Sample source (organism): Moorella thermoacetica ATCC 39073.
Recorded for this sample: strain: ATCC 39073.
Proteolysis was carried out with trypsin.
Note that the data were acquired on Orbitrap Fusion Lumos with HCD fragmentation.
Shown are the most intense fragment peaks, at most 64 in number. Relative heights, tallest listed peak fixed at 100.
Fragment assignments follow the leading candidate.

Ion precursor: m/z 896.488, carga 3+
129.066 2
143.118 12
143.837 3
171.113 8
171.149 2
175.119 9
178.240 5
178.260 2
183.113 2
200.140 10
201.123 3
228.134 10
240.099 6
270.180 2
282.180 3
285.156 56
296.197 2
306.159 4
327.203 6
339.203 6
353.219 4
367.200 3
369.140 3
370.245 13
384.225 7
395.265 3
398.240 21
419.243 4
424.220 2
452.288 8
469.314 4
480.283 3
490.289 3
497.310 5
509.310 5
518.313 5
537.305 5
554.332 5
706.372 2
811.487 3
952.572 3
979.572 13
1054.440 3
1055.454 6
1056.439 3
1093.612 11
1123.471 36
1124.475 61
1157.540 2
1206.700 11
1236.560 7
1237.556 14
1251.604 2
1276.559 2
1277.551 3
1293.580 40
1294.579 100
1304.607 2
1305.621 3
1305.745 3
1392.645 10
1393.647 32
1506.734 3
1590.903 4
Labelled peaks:
175.119 → y1 +R
811.487 → y7
979.572 → y9 +PA
490.289 → y9^2+
1093.612 → y10 +N
1206.700 → y11 +I
1590.903 → y15
240.099 → b2-NH3
1251.604 → b12-H2O
Sequence: QQQNDGIITVGDLVINPASHLVTVR
Certainty: 0.90
Mods: none | Formula: C116H195N35O38 | Theoretical neutral mass: 2686.4402 Da | Intensity explained: 10% | Backbone bonds with an ion: 6 of 24 | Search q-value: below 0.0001 | Protein: Stage 0 sporulation protein A homolog (Moth_0070, Q2RMD0) | Location: 126-150 | Protein's organism: Moorella thermoacetica